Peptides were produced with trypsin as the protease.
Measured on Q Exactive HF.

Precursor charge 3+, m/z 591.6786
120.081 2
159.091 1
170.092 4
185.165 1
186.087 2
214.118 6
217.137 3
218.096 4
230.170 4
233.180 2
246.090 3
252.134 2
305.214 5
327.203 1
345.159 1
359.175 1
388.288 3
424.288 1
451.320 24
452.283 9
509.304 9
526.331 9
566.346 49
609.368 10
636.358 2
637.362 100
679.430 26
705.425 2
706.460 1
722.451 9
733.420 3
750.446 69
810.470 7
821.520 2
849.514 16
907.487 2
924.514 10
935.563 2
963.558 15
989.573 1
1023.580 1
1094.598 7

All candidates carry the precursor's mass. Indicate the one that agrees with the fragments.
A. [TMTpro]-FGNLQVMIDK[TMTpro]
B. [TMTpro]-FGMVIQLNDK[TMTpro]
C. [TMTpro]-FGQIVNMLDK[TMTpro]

Option C. Ion matches (b and y): 8 for A, 4 for B and 13 for C.

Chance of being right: 0.99
Ion assignments: 451.32 (y1), 566.35 (y2), 679.43 (y3), 810.47 (y4), 924.51 (y5), 1023.58 (y6), 452.28 (b1), 509.30 (b2), 637.36 (b3), 750.45 (b4), 849.51 (b5), 963.56 (b6), 1094.60 (b7), 907.49 (y5-NH3), 733.42 (b4-NH3), 424.29 (a1), 609.37 (a3), 722.45 (a4), 821.52 (a5), 935.56 (a6), 186.09 (internal GQ), 214.12 (internal VN), 218.10 (internal NM-CO), 246.09 (internal NM), 327.20 (internal IVN), 345.16 (internal VNM), 359.18 (internal NML), 120.08 (imm(F)), 305.21 (intact tag)